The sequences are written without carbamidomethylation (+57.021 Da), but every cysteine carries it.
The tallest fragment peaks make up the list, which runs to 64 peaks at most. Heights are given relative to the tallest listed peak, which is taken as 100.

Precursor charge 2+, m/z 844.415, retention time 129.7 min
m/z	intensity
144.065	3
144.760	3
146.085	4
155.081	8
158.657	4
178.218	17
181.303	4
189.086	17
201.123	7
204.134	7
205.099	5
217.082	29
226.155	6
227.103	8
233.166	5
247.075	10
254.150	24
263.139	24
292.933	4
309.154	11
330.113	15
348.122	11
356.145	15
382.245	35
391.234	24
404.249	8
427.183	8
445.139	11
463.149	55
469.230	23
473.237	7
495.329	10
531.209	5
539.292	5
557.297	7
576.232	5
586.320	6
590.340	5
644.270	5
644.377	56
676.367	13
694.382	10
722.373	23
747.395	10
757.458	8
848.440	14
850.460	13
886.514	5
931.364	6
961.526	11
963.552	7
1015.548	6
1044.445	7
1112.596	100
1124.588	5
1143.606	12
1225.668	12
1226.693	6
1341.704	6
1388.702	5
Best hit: DTMDLPEELPGVKPF
Confidence in the match: very strong
Close rivals: nothing close
PTMs: none
Chemical formula: C76H118N16O25S
Calculated mass: 1686.8175 Da
Cleavages seen: 9 of 14
Order not fixed by the main ion series: D1-T2, P10-V12, P14-F15
Assignments: 155.081 = int. PG; 189.086 = a2; 217.082 = b2; 226.155 = int. KP; 227.103 = int. PE; 247.075 = int. MD; 254.150 = int. PGV; 263.139 = y2; 330.113 = b3-H2O; 348.122 = b3; 356.145 = int. PEE; 382.245 = int. PGVK; 391.234 = y3; 445.139 = b4-H2O; 463.149 = b4; 469.230 = int. LPEE; 576.232 = b5; 644.377 = y6; 757.458 = y7; 931.364 = b8; 1015.548 = y9; 1044.445 = b9; 1112.596 = y10; 1225.668 = y11

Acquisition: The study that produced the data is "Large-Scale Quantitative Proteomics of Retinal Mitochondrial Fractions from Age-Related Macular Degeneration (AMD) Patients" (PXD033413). The sample was prepared from Homo sapiens. Sample details: material: retinal pigment epithelium, organelle-enriched fraction; clinical group: early AMD (Minnesota Grading System stage 2). The digest was prepared with trypsin. For these measurements the instrument was Orbitrap Fusion Lumos.